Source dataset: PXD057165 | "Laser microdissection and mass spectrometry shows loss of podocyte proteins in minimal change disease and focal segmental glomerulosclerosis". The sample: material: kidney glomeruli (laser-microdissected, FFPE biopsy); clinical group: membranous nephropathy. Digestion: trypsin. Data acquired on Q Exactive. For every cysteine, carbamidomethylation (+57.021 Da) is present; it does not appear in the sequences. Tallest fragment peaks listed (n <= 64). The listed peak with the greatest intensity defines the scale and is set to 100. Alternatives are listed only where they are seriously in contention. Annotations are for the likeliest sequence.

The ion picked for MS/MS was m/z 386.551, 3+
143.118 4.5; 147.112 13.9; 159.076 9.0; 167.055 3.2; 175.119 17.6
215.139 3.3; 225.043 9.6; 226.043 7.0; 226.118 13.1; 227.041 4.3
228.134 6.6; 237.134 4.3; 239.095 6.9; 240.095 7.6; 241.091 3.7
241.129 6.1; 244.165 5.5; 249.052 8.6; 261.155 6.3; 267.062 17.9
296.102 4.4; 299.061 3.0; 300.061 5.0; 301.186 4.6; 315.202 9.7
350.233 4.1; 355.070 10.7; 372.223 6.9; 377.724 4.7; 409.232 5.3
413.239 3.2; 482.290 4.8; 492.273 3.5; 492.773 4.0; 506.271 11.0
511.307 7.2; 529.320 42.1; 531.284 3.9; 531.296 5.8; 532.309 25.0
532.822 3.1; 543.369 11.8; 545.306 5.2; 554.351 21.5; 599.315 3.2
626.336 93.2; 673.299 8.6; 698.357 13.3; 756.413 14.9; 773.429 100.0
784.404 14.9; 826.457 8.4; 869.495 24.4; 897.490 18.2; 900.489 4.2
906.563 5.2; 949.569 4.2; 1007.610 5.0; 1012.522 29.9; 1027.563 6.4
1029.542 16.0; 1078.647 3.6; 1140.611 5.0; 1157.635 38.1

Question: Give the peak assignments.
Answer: 147.112 is y1+, 241.129 is b2-NH3+, 261.155 is y2+, 506.271 is b9++, 511.307 is b4+, 532.309 is y5+, 626.336 is b5+, 756.413 is a7+, 784.404 is b7+, 869.495 is a8+, 897.490 is b8+, 900.489 is y8+, 1157.635 is precursor+

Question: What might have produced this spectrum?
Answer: TRPRN[+0.9840]GTLNK (prob. 98%)